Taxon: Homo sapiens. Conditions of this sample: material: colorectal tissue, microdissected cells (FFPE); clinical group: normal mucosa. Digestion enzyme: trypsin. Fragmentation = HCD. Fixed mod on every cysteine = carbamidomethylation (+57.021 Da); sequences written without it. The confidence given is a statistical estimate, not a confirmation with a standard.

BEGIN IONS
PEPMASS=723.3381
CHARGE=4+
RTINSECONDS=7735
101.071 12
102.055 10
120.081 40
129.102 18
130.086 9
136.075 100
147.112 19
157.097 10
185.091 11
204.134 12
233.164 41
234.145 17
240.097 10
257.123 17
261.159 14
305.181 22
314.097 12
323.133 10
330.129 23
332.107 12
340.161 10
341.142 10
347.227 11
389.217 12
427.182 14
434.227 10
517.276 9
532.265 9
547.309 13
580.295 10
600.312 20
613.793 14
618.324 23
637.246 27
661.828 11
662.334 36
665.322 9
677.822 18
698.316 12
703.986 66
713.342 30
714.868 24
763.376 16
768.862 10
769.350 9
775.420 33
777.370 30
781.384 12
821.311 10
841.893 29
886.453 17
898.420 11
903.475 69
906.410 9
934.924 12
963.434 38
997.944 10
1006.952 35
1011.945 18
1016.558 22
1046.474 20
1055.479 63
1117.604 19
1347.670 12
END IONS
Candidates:
#1 FIQQTYPSGGEEQAQYCRAAEELSK: 0.98
Modifications: only the fixed ones; Elemental formula: C124H188N34O44S; Calculated mass: 2889.3239 Da; Intensity explained: 63%; Bonds covered: 18 of 24; Protein: Programmed cell death 6-interacting protein (PDCD6IP, Q8WUM4); Measured neutral mass: 2889.323 Da; Order not shown by the fragments: F1-I2, C17-E22
Matched peaks: 147.112 y1+; 234.145 y2+; 347.227 y3+; 532.265 y9++; 613.793 y10++; 677.822 y11++; 713.342 y12++; 777.370 y13++; 841.893 y14++; 906.410 y15++; 934.924 y16++; 963.434 y17++; 1006.952 y18++; 1055.479 y19++; 703.986 y19+++; 261.159 b2+; 389.217 b3+; 517.276 b4+; 618.324 b5+; 781.384 b6+; 129.102 y1-H2O+; 130.086 y1-NH3+; 886.453 y8-NH3+; 768.862 y13-NH3++; 997.944 y18-H2O++; 600.312 b5-H2O+; 763.376 b6-H2O+; 233.164 a2+; 157.097 PS-CO internal; 185.091 PS internal; 257.123 QQ internal; 330.129 AEE internal; 101.071 imm(Q); 102.055 imm(E); 120.081 imm(F); 136.075 imm(Y)